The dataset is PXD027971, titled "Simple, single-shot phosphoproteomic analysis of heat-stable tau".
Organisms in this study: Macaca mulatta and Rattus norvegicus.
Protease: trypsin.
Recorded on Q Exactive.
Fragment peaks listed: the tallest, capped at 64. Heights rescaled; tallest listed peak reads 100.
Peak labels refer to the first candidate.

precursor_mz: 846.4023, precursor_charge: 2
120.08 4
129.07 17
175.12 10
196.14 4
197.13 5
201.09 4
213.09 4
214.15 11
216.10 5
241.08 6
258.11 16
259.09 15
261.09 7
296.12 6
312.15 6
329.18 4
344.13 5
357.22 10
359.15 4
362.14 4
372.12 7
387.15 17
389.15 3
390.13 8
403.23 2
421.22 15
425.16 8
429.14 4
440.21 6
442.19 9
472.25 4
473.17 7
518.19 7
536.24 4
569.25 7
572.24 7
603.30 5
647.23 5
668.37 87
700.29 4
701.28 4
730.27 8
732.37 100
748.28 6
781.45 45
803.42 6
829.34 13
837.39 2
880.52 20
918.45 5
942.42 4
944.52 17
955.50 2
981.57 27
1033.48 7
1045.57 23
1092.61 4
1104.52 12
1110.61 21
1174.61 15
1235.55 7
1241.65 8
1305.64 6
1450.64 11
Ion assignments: no assignments
Top candidate: unidentified
Measured neutral mass: 1690.790 Da